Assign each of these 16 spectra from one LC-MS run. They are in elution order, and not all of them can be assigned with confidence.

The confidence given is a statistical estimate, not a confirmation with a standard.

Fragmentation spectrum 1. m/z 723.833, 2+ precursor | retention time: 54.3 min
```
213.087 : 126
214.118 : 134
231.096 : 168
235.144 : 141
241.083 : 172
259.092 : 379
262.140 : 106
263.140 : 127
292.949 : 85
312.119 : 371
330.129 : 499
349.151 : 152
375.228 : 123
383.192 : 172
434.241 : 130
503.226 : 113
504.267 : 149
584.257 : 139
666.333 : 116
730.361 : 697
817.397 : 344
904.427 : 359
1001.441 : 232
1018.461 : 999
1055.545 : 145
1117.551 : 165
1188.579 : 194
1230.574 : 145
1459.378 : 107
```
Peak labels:
y2: 262.14
y3: 375.23
y4: 504.27
y6: 730.36
y7: 817.40
y8: 904.43
y9: 1018.46
y10: 1117.55
y11: 1188.58
b2: 259.09
b3: 330.13
y9-NH3: 1001.44
b2-H2O: 241.08
b3-H2O: 312.12
a2: 231.10
int(VN): 214.12
int(PEELD): 584.26
Top hit: EEAVNSSPEELDK 99%

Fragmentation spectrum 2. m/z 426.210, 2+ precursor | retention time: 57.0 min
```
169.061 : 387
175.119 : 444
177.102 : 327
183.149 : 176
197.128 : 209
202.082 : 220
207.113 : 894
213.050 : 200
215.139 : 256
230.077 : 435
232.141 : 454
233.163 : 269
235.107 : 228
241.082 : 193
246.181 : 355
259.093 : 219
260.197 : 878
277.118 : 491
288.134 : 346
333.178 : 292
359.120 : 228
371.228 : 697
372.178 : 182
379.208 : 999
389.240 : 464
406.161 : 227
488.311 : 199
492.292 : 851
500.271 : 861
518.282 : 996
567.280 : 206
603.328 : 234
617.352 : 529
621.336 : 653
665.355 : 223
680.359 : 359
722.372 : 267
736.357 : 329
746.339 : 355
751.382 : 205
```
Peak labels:
y1: 175.12
y2: 232.14
y3: 379.21
y4: 492.29
y5: 621.34
y6: 736.36
b2: 230.08
b3: 359.12
y5-H2O: 603.33
b2-NH3: 213.05
a2: 202.08
Top hit: NDELFGR selected as M+1 90%

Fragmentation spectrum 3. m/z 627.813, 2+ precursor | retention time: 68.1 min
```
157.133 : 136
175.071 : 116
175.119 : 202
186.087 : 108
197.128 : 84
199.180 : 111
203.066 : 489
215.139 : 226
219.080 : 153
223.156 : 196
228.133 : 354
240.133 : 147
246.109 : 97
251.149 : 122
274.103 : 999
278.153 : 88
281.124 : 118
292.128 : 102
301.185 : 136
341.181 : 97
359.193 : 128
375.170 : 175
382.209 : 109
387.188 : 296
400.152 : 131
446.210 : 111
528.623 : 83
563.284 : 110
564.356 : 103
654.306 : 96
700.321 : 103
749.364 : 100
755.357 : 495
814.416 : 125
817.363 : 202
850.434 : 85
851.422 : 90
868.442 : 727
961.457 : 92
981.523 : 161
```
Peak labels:
y5: 654.31
y6: 755.36
y7: 868.44
y8: 981.52
b2: 203.07
b3: 274.10
b4: 387.19
y7-H2O: 850.43
y7-NH3: 851.42
a2: 175.07
a3: 246.11
a4: 359.19
int(IT-H2O): 197.13
int(IT): 215.14
Top hit: SDAIITENYTK 99%

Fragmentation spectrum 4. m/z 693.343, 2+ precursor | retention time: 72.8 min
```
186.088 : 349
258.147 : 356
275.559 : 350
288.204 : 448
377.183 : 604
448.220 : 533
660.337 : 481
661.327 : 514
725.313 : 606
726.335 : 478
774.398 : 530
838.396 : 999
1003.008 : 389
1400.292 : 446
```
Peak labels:
y7: 725.31
y8: 838.40
b3: 377.18
b4: 448.22
y8-CH4SO: 774.40
Top hit: VYNAVLGEGM[Oxidation]TSK selected as M+1 90%

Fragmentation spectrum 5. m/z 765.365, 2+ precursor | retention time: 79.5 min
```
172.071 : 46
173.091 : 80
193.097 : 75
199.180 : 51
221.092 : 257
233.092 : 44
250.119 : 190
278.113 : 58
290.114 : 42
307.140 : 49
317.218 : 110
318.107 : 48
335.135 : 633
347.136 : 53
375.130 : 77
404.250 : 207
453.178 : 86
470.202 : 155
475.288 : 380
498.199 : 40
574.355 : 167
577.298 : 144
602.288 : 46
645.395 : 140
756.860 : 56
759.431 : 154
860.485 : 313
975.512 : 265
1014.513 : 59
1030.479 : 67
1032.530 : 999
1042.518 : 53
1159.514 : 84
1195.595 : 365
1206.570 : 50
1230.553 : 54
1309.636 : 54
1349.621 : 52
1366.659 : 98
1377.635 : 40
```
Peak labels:
y3: 317.22
y4: 404.25
y5: 475.29
y6: 574.36
y7: 645.40
y8: 759.43
y9: 860.49
y10: 975.51
y11: 1032.53
y12: 1195.60
y13: 1309.64
y14: 1366.66
b2: 221.09
b3: 335.14
b4: 498.20
y11-H2O: 1014.51
y14-NH3: 1349.62
b3-NH3: 318.11
a2: 193.10
a3: 307.14
a4: 470.20
parent-NH3++: 756.86
int(GN): 172.07
int(NY-CO): 250.12
int(NY): 278.11
Top hit: YGNYGDTNAVASGLK 99%

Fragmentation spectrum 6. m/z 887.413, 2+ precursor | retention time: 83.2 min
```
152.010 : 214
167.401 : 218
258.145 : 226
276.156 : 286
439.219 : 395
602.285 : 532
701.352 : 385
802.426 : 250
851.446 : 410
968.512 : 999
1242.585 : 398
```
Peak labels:
y2: 276.16
y3: 439.22
y4: 602.29
y5: 701.35
y8: 968.51
y10: 1242.59
y2-H2O: 258.15
Top hit: ISN[Deamidated]GGTNC[Carbamidomethyl]PAVVYYEK selected as M+1 90%

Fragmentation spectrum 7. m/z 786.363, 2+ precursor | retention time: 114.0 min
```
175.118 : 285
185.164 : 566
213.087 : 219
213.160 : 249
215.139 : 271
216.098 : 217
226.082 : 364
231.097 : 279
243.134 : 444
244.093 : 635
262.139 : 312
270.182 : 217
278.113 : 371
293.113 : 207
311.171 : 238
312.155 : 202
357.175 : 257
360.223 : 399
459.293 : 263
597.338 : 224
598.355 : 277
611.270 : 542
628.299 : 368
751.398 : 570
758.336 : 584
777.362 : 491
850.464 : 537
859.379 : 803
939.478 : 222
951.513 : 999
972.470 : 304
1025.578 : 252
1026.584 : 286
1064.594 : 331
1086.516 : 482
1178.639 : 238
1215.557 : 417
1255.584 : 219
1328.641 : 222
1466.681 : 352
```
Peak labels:
y2: 262.14
y5: 611.27
y6: 758.34
y7: 859.38
y8: 972.47
y9: 1086.52
y10: 1215.56
y11: 1328.64
b2: 244.09
b3: 357.18
b2-H2O: 226.08
a2: 216.10
parent-H2O++: 777.36
Top hit: QDIENLTFGYEDK 99%

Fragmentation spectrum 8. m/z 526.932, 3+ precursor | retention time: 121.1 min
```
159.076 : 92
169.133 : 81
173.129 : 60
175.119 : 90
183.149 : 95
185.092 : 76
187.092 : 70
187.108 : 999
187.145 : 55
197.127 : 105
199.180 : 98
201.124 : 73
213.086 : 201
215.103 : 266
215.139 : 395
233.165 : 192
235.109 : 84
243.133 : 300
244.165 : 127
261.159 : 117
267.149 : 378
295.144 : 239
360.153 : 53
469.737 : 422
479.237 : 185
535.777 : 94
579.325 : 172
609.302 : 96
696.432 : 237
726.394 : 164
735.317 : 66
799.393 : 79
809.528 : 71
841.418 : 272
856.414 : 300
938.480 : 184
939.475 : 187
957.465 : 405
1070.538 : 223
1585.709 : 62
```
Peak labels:
y7: 799.39
y8: 856.41
y9: 957.47
y9++: 479.24
y10: 1070.54
y10++: 535.78
y11++: 609.30
b2: 215.10
a2: 187.11
Top hit: DVFFLTGTDEHGLK 90%

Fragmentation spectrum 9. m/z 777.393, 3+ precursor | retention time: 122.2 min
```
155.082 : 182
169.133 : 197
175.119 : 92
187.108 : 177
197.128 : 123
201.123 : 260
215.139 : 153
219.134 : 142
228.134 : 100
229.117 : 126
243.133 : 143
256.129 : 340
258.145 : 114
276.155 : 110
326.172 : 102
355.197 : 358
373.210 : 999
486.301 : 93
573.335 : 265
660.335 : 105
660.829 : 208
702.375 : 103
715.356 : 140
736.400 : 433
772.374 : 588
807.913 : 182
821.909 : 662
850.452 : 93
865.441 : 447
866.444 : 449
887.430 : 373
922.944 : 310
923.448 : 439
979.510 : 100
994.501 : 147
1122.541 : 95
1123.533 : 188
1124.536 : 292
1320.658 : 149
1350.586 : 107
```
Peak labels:
y2: 219.13
y3: 276.16
y4: 373.21
y5: 486.30
b13++: 715.36
b14++: 772.37
b15++: 821.91
b16++: 887.43
b17++: 922.94
y2-H2O: 201.12
y3-H2O: 258.15
y4-H2O: 355.20
a2: 187.11
int(PG): 155.08
int(PGT): 256.13
b17++ isotope: 923.45
Top hit: DVVHGVHIHGTNYNVMAIPGTV 90%

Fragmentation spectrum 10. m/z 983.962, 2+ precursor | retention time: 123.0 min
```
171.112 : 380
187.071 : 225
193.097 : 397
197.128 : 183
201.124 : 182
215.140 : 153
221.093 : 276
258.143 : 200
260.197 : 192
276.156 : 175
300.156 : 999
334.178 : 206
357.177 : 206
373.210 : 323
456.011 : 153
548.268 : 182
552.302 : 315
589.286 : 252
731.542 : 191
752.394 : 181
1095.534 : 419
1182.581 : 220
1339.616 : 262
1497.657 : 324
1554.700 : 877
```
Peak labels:
y2: 276.16
y4: 552.30
y6: 752.39
y11: 1339.62
y13: 1497.66
y14: 1554.70
b2: 171.11
b3: 300.16
y2-H2O: 258.14
int(GE): 187.07
int(GEIG): 357.18
Top hit: IGEIGGTEEEEAAEYIEK 90%

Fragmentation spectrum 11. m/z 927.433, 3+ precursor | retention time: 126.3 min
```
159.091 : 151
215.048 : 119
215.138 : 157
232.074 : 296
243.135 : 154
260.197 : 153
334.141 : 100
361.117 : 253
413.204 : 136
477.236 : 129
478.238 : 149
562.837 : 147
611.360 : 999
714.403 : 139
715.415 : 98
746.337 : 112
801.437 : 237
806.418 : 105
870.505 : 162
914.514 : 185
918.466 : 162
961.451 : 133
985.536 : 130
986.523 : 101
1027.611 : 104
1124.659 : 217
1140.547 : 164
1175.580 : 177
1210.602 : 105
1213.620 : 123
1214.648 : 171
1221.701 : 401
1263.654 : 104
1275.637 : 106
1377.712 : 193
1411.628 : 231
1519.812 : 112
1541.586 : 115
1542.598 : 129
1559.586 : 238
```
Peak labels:
y2: 260.20
y6: 714.40
y7: 801.44
y8: 914.51
y9: 1027.61
y10: 1124.66
y10++: 562.84
y11: 1221.70
y11++: 611.36
y21++: 1210.60
b2: 232.07
b3: 361.12
b13: 1559.59
y17-H2O++: 986.52
b13-H2O: 1541.59
b13-NH3: 1542.60
Imm-W: 159.09
Top hit: AC[Carbamidomethyl]EAAC[Carbamidomethyl]QQWHDTTPPILSPEEVIK 90%

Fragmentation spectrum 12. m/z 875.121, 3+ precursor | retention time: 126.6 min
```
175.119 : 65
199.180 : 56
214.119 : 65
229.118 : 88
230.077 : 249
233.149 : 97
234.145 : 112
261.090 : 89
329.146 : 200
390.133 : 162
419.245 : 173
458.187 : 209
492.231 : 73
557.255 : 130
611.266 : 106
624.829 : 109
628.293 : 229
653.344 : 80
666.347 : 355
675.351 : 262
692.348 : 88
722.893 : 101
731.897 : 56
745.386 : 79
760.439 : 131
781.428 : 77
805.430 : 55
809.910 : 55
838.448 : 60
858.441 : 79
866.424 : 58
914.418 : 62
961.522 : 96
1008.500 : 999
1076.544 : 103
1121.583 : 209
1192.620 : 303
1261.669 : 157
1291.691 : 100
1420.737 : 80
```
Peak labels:
y2: 233.15
b11++: 624.83
b12++: 675.35
b13++: 731.90
b14++: 781.43
b15++: 838.45
b12-H2O++: 666.35
b13-H2O++: 722.89
Top hit: AIVHIHTTFNNTIVNVTDTQGNTI 90%

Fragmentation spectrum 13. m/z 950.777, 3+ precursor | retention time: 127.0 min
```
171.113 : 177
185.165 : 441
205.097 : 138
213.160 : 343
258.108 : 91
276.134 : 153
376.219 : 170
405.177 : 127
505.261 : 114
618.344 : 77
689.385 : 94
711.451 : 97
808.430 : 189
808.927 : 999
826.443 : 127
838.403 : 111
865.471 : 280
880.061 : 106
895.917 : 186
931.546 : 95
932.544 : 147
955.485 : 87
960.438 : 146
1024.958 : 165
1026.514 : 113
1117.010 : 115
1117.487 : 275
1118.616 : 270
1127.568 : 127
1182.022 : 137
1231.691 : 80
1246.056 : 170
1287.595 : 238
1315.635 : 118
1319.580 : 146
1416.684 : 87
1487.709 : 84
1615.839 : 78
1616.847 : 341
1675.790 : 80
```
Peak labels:
y3: 376.22
y4: 505.26
y5: 618.34
y6: 689.39
y7: 826.44
y8: 955.49
y9: 1026.51
y10: 1127.57
y11: 1287.60
y13: 1487.71
y15: 1675.79
y15++: 838.40
y16++: 895.92
y17++: 960.44
y18++: 1024.96
y20++: 1117.49
y21++: 1182.02
y23++: 1246.06
y24++: 1319.58
y24+++: 880.06
b2: 213.16
y7-H2O: 808.43
a2: 185.17
int(FG): 205.10
int(QE): 258.11
int(FGA): 276.13
int(FGAE): 405.18
Top hit: LVFGAEGQEEN[Deamidated]STSIC[Carbamidomethyl]TAEHALETQK 98%

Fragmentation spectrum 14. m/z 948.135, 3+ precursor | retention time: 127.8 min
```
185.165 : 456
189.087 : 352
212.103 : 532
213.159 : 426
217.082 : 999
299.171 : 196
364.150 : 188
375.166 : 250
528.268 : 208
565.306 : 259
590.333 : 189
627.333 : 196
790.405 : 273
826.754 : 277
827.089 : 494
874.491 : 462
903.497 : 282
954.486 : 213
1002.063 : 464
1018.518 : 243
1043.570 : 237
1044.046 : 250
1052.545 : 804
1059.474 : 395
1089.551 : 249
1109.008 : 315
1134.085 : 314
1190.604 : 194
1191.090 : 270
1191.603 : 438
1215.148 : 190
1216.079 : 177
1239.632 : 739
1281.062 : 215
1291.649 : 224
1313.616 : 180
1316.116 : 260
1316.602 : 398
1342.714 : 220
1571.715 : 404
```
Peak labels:
y5: 590.33
y7: 790.41
y8: 903.50
y9: 1018.52
y10: 1089.55
y11: 1190.60
y12: 1291.65
y17++: 954.49
y19++: 1052.55
y20++: 1134.09
y21++: 1191.09
y22++: 1239.63
y22+++: 826.75
b2: 217.08
b3: 364.15
y19-NH3++: 1044.05
a2: 189.09
int(PN): 212.10
int(PNY): 375.17
y22+++ isotope: 827.09
y11 isotope: 1191.60
Top hit: SEFPNYPVHLHTQTTADLAEMAQLK selected as M+1 99%

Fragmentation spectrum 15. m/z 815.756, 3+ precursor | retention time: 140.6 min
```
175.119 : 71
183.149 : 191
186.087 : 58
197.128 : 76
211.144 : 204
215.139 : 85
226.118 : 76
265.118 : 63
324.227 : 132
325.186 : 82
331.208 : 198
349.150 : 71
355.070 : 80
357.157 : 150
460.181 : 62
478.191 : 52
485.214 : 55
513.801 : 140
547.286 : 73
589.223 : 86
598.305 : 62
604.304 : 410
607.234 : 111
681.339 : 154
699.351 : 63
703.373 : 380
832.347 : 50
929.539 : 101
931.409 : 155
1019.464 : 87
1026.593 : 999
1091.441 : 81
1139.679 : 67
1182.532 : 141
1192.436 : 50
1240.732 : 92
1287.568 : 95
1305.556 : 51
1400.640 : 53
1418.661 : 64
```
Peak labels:
y1: 175.12
y3: 331.21
y5: 547.29
y6: 604.30
y7: 703.37
y9: 929.54
y10: 1026.59
y10++: 513.80
y11: 1139.68
y12: 1240.73
b4: 478.19
b5: 607.23
b7: 832.35
b8: 931.41
b9: 1091.44
b12: 1418.66
b4-H2O: 460.18
b5-H2O: 589.22
b11-H2O: 1287.57
b12-H2O: 1400.64
a2: 265.12
int(LP-CO): 183.15
int(GQ): 186.09
int(IT-H2O): 197.13
int(LP): 211.14
int(IT): 215.14
int(PQ): 226.12
int(LPL): 324.23
int(PQV): 325.19
int(YGQ): 349.15
int(PQVC[Carbamidomethyl]): 485.21
int(PQVC[Carbamidomethyl]I): 598.31
int(PQVC[Carbamidomethyl]IT): 699.35
Top hit: EYGQEPQVC[Carbamidomethyl]ITLPLLVGTDGVR selected as M+1 99%

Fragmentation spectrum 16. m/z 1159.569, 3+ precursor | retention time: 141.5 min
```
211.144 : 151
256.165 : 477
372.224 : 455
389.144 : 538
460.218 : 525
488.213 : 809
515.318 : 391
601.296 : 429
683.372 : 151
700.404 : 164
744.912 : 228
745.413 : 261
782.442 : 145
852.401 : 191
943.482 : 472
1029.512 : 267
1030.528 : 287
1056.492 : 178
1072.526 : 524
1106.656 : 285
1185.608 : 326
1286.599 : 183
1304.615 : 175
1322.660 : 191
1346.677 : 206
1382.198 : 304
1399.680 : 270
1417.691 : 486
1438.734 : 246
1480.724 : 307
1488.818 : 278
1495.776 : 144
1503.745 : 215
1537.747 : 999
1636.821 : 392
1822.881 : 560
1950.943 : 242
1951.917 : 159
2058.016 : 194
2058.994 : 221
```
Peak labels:
y5: 515.32
y7: 700.40
y10: 943.48
y11: 1072.53
y12: 1185.61
y15: 1503.75
y20: 2058.02
y20++: 1029.51
b8: 852.40
b10: 1056.49
b12: 1304.62
b13: 1417.69
y7-NH3: 683.37
b12-H2O: 1286.60
b13-H2O: 1399.68
Top hit: GLDLHC[Carbamidomethyl]GVGFFTIPLSEQGNFIEGADANPSAIK selected as M+2 70% / GLDLHC[Carbamidomethyl]GVGFFTIPLSEQ[Deamidated]GNFIEGADANPSAIK selected as M+1 20%
A deamidated peptide is hard to tell from a heavier isotope of the unmodified one.

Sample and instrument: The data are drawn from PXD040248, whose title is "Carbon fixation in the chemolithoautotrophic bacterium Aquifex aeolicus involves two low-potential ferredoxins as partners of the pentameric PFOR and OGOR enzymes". Taxon: Aquifex aeolicus. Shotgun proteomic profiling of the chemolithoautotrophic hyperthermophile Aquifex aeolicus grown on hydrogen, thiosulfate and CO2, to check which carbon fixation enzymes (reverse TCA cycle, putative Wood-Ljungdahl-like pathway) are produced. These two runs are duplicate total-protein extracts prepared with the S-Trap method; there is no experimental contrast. Cells lysed, total soluble and membrane proteins solubilised in 5% SDS, trypsin digested on S-Trap micro columns; nano-LC C18 (EASY-spray) on Q Exactive Plus, top-10 data-dependent acquisition, Proteome Discoverer/Sequest search. Experimental condition: strain: VF5; material: cells; medium: SME mineral medium with thiosulfate under H2/CO2; time: late exponential phase; extract: total protein extract (5% SDS), S-Trap digestion. The digest was prepared with trypsin. The spectra were recorded with HCD fragmentation.